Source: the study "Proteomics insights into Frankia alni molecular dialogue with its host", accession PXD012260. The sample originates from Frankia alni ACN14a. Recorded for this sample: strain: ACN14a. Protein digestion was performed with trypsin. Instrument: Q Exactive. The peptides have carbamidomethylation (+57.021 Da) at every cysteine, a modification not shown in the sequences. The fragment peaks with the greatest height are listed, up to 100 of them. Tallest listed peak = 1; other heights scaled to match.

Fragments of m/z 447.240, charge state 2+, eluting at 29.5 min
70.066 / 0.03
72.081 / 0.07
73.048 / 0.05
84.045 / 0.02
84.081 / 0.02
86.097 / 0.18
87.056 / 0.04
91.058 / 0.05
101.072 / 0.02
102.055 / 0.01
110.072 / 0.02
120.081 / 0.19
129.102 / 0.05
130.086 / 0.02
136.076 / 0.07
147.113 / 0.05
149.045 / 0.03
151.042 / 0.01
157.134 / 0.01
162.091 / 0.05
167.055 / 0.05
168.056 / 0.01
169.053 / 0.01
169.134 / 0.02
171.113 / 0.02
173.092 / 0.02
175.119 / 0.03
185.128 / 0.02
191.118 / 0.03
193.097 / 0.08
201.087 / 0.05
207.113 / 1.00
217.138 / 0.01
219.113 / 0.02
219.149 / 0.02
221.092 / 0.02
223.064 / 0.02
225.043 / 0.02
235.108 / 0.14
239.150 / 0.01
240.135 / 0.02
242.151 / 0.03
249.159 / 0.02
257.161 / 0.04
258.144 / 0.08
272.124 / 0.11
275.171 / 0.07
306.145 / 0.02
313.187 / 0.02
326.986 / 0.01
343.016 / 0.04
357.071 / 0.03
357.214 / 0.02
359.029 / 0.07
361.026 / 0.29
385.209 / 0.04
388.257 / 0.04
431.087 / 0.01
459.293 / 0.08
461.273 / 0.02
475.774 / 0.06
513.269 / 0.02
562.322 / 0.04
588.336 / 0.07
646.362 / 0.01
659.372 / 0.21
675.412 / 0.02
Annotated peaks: 84.045 = imm E-H2O; 84.081 = imm K-NH3; 86.097 = imm L/I; 101.072 = imm Q; 102.055 = imm E; 120.081 = imm F; 129.102 = y1-H2O; 130.086 = y1-NH3; 147.113 = y1; 157.134 = int AL-CO; 173.092 = int AE-CO; 185.128 = int AL; 191.118 = int FA-CO; 201.087 = int AE; 207.113 = a2; 219.113 = int FA; 235.108 = b2; 242.151 = int LQ; 257.161 = y2-H2O; 258.144 = y2-NH3; 272.124 = int AEA; 275.171 = y2; 306.145 = b3; 313.187 = int ALQ; 385.209 = int AEAL; 388.257 = y3; 459.293 = y4; 588.336 = y5; 659.372 = y6
Best hit: SFAEALQK (99%)
Mods: none; Formula: C40H64N10O13; Calculated monoisotopic mass: 892.4654 Da; Matched intensity: 65%; Bonds covered: 6 of 7; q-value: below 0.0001; Source protein: Carbamoyl phosphate synthase large chain (carB, Q0RF81); Protein positions: 389-396; Protein's organism: Frankia alni; Neutral mass: 892.465 Da